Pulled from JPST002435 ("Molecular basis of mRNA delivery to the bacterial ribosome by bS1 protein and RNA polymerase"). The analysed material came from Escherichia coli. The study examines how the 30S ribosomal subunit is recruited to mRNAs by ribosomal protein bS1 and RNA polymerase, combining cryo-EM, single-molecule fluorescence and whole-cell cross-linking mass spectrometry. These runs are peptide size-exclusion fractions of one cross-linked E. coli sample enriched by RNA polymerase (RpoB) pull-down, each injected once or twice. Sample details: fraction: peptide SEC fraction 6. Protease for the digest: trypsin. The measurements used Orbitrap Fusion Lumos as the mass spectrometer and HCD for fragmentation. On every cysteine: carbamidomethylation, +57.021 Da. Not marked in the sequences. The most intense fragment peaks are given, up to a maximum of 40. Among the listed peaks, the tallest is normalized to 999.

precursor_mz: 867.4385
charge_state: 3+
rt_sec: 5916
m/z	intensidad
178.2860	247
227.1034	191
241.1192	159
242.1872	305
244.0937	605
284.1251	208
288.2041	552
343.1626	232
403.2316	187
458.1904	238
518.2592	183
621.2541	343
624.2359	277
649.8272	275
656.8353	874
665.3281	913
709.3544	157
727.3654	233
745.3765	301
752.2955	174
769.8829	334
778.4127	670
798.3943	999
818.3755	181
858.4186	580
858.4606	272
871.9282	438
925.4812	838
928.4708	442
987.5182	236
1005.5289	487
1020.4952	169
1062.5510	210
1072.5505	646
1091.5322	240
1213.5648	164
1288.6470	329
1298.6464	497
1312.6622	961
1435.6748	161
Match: STGIADTVLFGPEPE[Methyl]FFLFDDIR
P(correct): 80%
Other candidates: STGIADTVLFGPE[Methyl]PEFFLFDDIR, 10%
Organism: Escherichia coli
Ion assignments (best match):
| m/z | ion |
|---|---|
| 227.1034 | internal PE |
| 241.1192 | internal PE[Methyl] |
| 284.1251 | internal GPE |
| 288.2041 | y2 |
| 403.2316 | y3 |
| 518.2592 | y4 |
| 656.8353 | y10++ |
| 665.3281 | y5 |
| 727.3654 | b8-H2O |
| 745.3765 | b8 |
| 769.8829 | y12++ |
| 778.4127 | y6 |
| 798.3943 | y13++ |
| 858.4606 | b9 |
| 871.9282 | y14++ |
| 925.4812 | y7 |
| 928.4708 | y15++ |
| 987.5182 | b10-H2O |
| 1005.5289 | b10 |
| 1062.5510 | b11 |
| 1072.5505 | y8 |
| 1288.6470 | b13 |
| 1312.6622 | y10 |